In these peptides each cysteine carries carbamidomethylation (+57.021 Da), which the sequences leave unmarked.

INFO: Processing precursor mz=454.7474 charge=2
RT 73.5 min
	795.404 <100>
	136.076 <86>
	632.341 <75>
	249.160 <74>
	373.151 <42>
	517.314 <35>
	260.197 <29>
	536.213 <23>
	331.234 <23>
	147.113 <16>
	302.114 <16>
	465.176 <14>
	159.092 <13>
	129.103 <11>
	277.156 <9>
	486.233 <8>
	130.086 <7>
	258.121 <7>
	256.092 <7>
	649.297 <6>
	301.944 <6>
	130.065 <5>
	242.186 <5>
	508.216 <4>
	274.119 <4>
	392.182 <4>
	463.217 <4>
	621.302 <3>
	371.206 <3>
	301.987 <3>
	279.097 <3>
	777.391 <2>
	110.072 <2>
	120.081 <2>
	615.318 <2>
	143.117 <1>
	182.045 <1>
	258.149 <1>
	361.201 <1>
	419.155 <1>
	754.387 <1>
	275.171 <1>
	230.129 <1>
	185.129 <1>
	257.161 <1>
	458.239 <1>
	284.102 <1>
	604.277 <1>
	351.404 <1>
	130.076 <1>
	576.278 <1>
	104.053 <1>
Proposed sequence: IYDWALK (99%)
Molecular formula: C45H65N9O11; Calculated mass: 907.4804 Da; Error: -0.1 ppm; Matched intensity: 91%; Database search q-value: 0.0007; Precursor neutral mass: 907.480 Da
Interpreted peaks:
	795.404 <100> "y6"
	136.076 <86> "imm. Y"
	632.341 <75> "y5"
	249.160 <74> "a2"
	373.151 <42> "internal-DWA"
	517.314 <35> "y4"
	260.197 <29> "y2"
	536.213 <23> "internal-YDWA"
	331.234 <23> "y3"
	147.113 <16> "y1"
	302.114 <16> "internal-DW"
	465.176 <14> "internal-YDW"
	159.092 <13> "imm. W"
	129.103 <11> "y1-H2O"
	277.156 <9> "b2"
	486.233 <8> "internal-DWAL"
	130.086 <7> "y1-NH3"
	258.121 <7> "?"
	256.092 <7> "?"
	649.297 <6> "b5"
	301.944 <6> "?"
	130.065 <5> "?"
	242.186 <5> "y2-H2O"
	508.216 <4> "?"
	274.119 <4> "internal-DW-CO"
	392.182 <4> "b3"
	463.217 <4> "?"
	621.302 <3> "a5"
	371.206 <3> "internal-WAL"
	301.987 <3> "?"
	279.097 <3> "internal-YD"
	777.391 <2> "y6-H2O"
	110.072 <2> "?"
	120.081 <2> "?"
	615.318 <2> "y5-NH3"
	143.117 <1> "?"
	182.045 <1> "?"
	258.149 <1> "?"
	361.201 <1> "?"
	419.155 <1> "?"
	754.387 <1> "?"
	275.171 <1> "?"
	230.129 <1> "?"
	185.129 <1> "internal-AL"
	257.161 <1> "?"
	458.239 <1> "?"
	284.102 <1> "?"
	604.277 <1> "?"
	351.404 <1> "?"
	130.076 <1> "?"
	576.278 <1> "?"
	104.053 <1> "?"

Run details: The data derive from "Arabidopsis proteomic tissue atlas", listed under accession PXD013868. The sample analysed here came from Arabidopsis thaliana. Experimental condition: strain: Columbia-0; genotype: wild type. The protein sample was treated with trypsin for digestion. Instrument: Q Exactive HF; fragmentation: HCD.